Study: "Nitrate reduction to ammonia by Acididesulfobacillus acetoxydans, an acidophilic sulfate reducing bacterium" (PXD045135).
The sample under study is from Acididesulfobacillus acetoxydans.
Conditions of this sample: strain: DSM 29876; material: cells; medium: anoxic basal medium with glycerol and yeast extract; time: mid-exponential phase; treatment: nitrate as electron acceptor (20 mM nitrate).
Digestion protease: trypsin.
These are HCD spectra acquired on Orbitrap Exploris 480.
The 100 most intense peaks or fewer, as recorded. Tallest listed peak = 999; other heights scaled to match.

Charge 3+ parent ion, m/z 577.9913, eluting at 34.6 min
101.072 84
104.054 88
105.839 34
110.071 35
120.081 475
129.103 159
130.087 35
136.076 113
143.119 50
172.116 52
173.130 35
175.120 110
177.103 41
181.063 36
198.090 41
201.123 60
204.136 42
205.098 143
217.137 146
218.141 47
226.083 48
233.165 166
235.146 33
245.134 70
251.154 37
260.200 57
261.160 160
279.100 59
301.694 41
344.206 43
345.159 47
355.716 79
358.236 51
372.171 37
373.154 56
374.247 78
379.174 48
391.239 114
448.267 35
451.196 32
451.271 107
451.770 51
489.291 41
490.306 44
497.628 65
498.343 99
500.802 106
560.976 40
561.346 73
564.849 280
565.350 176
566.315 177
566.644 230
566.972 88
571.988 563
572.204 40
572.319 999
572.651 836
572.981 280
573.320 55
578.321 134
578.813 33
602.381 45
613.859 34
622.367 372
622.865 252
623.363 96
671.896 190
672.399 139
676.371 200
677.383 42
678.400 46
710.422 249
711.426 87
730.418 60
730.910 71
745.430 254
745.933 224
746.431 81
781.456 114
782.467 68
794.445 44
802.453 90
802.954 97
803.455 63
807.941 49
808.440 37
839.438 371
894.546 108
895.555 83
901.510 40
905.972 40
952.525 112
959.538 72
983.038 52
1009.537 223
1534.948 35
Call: QNFVDKVGELLTGRR
Match confidence: confident, 99%
Other possibilities: none
PTMs: none | Elemental formula: C75H126N24O23 | Theoretical neutral mass: 1730.9428 Da | Precursor error: +5.4 ppm | Intensity explained: 54% | Bond coverage: 11 of 14 | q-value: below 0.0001 | Species: Acididesulfobacillus acetoxydans | Residues the ladder does not order: G8-E9, T12-R14
Annotation:
a1: 101.072
immonium F: 120.081
y1: 175.120
b2-NH3: 226.083
y5^2: 301.694
y6^2: 358.236
b3-H2O: 372.171
b3-NH3: 373.154
y12^3: 448.267
y8^2: 451.271
y8^2 iso1: 451.770
y4: 489.291
y9^2: 500.802
y10^2: 564.849
y10^2 iso1: 565.350
prec-H2O^3: 571.988
prec-NH3^3: 572.319
prec-NH3^3 iso1: 572.651
prec-NH3^3 iso2: 572.981
prec-NH3^3 iso3: 573.320
y5: 602.381
y11-NH3^2: 613.859
y11^2: 622.367
y11^2 iso1: 622.865
y11^2 iso2: 623.363
y12^2: 671.896
y12^2 iso1: 672.399
y13^2: 745.430
y13^2 iso1: 745.933
y13^2 iso2: 746.431
y14^2: 802.453
y14^2 iso1: 802.954
y14^2 iso2: 803.455
Probable co-eluting peptide: FGLYDAVMLK [z=2] - b2 205.098, y2 260.200, y3 391.239, y4 490.306, y5 561.346, y6 676.371, y7 839.438, y8 952.525